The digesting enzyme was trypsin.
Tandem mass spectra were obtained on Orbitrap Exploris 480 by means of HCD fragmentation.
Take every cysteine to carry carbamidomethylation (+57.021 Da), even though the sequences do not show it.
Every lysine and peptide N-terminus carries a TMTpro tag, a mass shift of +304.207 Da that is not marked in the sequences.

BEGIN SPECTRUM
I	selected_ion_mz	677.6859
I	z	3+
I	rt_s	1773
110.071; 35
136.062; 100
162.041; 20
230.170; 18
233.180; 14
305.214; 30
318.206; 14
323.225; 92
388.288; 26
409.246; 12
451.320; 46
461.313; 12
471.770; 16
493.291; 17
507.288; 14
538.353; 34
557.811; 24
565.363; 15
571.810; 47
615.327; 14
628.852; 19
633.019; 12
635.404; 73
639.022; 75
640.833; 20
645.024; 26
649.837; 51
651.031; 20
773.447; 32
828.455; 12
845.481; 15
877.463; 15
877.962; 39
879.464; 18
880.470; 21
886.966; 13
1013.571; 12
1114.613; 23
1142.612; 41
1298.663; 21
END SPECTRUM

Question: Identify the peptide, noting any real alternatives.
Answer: RPESAPAESS[Phospho]PSK (confidence 98%)

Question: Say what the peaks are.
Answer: 305.214 cleaved tag | 318.206 y3²⁺ | 451.320 y1 | 461.313 b1 | 471.770 b6²⁺ | 507.288 b7²⁺ | 538.353 y2 | 571.810 b8²⁺ | 615.327 b9²⁺ | 635.404 y3 | 645.024 p-H3PO4³⁺ | 649.837 b10-H3PO4²⁺ | 828.455 b5-NH3 | 845.481 b5 | 1013.571 b7 | 1114.613 a8 | 1142.612 b8 | 1298.663 b10-H3PO4

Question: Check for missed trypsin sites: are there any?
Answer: None were missed.